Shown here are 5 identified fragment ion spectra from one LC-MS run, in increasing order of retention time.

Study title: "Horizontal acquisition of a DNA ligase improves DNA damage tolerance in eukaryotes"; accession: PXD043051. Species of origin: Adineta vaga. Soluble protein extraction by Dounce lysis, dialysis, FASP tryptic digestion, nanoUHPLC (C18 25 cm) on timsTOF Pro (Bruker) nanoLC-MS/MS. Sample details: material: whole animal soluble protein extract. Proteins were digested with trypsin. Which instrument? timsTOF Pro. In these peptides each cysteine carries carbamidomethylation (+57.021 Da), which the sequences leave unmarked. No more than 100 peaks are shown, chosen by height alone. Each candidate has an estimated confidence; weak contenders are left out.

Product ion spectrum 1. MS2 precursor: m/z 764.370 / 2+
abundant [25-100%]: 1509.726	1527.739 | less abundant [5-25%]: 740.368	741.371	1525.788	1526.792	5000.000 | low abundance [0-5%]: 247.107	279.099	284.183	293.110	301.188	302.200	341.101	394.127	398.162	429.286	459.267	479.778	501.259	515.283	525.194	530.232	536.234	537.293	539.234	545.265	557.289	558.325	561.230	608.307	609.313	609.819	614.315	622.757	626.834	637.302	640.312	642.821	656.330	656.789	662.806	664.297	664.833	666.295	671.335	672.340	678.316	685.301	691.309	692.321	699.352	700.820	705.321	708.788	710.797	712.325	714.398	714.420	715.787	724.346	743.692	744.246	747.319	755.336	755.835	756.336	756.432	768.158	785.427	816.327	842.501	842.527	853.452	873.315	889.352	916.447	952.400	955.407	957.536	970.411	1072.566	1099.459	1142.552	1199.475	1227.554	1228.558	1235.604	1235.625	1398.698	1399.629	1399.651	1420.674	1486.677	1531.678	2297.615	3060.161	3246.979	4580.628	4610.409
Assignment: EYYDDKGVEKPGK (90%)
Ion assignments: 293.110 = b2+; 301.188 = y3+; 429.286 = y4+; 558.325 = y5+; 609.313 = y11-H2O++; 609.819 = y11-H2O++ isotope; 662.806 = b11++; 691.309 = b12++; 714.420 = y7+; 842.501 = y8+; 952.400 = b8-H2O+; 957.536 = y9+; 970.411 = b8+; 1072.566 = y10+; 1099.459 = b9+; 1227.554 = b10+; 1228.558 = b10+ isotope; 1235.625 = y11+; 1398.698 = y12+; 1527.739 = p+

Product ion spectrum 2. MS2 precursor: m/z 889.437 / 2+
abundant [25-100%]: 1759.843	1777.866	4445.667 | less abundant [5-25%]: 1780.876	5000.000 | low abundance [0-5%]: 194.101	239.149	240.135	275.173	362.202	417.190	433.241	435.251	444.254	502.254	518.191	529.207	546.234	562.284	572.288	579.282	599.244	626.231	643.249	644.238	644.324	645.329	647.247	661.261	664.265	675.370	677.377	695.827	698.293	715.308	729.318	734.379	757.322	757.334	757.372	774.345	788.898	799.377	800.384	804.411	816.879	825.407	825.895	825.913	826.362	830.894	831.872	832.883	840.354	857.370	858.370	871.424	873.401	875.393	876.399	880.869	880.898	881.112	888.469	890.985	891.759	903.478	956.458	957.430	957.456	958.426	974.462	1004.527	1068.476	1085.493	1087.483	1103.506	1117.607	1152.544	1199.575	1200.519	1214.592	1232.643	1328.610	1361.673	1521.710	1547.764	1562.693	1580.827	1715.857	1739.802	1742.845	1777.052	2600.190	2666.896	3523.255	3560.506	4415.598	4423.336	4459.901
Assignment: QKCEDITVELEASQK (90%)
Ion assignments: 239.149 = b2-H2O+; 240.135 = b2-NH3+; 275.173 = y2+; 362.202 = y3+; 417.190 = b3+; 433.241 = y4+; 529.207 = b4-NH3+; 546.234 = b4+; 562.284 = y5+; 643.249 = b5-H2O+; 644.238 = b5-NH3+; 661.261 = b5+; 675.370 = y6+; 757.322 = b6-NH3+; 774.345 = b6+; 804.411 = y7+; 825.407 = y14++; 825.913 = y14++ isotope; 875.393 = b7+; 903.478 = y8+; 956.458 = b8-H2O+; 957.430 = b8-NH3+; 957.456 = b8-H2O+ isotope; 958.426 = b8-NH3+ isotope; 974.462 = b8+; 1004.527 = y9+; 1085.493 = b9-H2O+; 1103.506 = b9+; 1117.607 = y10+; 1232.643 = y11+; 1328.610 = b11-NH3+; 1361.673 = y12+; 1521.710 = y13+; 1777.866 = p+

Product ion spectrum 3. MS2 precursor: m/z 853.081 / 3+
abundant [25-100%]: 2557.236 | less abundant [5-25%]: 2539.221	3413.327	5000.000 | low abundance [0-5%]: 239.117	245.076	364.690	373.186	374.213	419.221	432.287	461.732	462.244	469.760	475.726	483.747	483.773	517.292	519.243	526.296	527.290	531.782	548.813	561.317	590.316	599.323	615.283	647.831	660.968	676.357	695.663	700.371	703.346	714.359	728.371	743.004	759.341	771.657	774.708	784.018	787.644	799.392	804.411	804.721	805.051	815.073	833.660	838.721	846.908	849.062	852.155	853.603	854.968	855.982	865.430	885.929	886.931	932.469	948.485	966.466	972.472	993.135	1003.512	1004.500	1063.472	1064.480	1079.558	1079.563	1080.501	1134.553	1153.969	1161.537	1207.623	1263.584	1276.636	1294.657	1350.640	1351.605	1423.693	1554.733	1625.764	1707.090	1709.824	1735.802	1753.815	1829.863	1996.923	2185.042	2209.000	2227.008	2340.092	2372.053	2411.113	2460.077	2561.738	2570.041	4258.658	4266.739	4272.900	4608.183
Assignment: TRDNQIHTLQSEMAQQDETIAK (90%)
Ion assignments: 364.690 = b6++; 373.186 = b3+; 432.287 = y4+; 483.747 = b8++; 615.283 = b5+; 647.831 = b11++; 676.357 = y6+; 700.371 = a6+; 703.346 = b12-H2O++; 728.371 = b6+; 804.411 = y7+; 846.908 = y15++; 865.430 = b7+; 932.469 = y8+; 966.466 = b8+; 1003.512 = y9+; 1063.472 = b18++; 1079.563 = b9+; 1134.553 = y10+; 1161.537 = b20-H2O++; 1207.623 = b10+; 1263.584 = y11+; 1276.636 = b11-H2O+; 1294.657 = b11+; 1423.693 = b12+; 1554.733 = b13+; 1625.764 = b14+; 1735.802 = b15-H2O+; 1753.815 = b15+; 1829.863 = y16+; 1996.923 = b17+; 2185.042 = y19+; 2209.000 = b19-H2O+; 2227.008 = b19+; 2340.092 = b20+; 2411.113 = b21+; 2557.236 = p+

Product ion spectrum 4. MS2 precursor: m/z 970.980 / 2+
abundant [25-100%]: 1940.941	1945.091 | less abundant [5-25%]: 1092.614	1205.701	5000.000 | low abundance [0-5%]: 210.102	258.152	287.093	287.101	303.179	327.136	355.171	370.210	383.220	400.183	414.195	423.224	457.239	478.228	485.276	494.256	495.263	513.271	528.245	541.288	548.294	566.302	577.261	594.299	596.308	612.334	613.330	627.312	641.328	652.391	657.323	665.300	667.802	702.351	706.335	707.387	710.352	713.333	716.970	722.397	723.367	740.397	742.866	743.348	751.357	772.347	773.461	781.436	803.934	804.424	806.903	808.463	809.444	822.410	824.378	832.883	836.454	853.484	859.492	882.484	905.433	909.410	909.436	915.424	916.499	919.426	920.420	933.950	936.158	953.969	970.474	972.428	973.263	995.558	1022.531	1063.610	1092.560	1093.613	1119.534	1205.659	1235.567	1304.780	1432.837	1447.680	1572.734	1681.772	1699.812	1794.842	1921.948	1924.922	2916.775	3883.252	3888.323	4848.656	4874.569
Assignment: IQQSHLDSIFDYAFEK (90%)
Ion assignments: 370.210 = b3+; 423.224 = y3+; 457.239 = b4+; 494.256 = y4+; 566.302 = a5+; 594.299 = b5+; 657.323 = y5+; 707.387 = b6+; 742.866 = y12++; 751.357 = b13-NH3++; 772.347 = y6+; 822.410 = b7+; 824.378 = b14-H2O++; 905.433 = y15-H2O++; 909.436 = b8+; 919.426 = y7+; 1022.531 = b9+; 1119.534 = y9+; 1447.680 = b12+; 1681.772 = y14-H2O+; 1699.812 = y14+; 1794.842 = b15+; 1940.941 = p+

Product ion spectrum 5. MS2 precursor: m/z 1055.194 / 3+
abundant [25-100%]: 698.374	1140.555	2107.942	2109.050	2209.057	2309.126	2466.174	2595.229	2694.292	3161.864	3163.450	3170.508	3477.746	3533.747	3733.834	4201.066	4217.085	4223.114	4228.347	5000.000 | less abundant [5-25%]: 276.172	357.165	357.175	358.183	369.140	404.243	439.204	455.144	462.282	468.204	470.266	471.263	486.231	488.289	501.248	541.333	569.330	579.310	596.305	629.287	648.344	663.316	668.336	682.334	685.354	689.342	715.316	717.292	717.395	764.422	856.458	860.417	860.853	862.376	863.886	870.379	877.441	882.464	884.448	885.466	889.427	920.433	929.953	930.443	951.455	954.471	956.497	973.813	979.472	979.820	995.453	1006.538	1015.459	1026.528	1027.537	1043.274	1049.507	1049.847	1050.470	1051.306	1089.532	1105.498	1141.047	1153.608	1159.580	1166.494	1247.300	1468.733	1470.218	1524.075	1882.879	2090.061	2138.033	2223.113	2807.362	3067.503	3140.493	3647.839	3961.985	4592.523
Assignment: VEQIVEWAAEQQVYVILDMHEDLYSR (90%)
Ion assignments: 357.175 = b3+; 470.266 = b4+; 541.333 = a5+; 569.330 = b5+; 698.374 = b6+; 856.458 = a7+; 884.448 = b7+; 1026.528 = b9+; 1027.537 = b9+ isotope; 1049.507 = p-NH3+++; 1049.847 = p-NH3+++ isotope; 1050.470 = y8+; 1140.555 = y19++; 1141.047 = y19++ isotope; 2138.033 = y17+; 2209.057 = y18+; 2466.174 = y20+; 2595.229 = y21+; 2694.292 = y22+; 2807.362 = y23+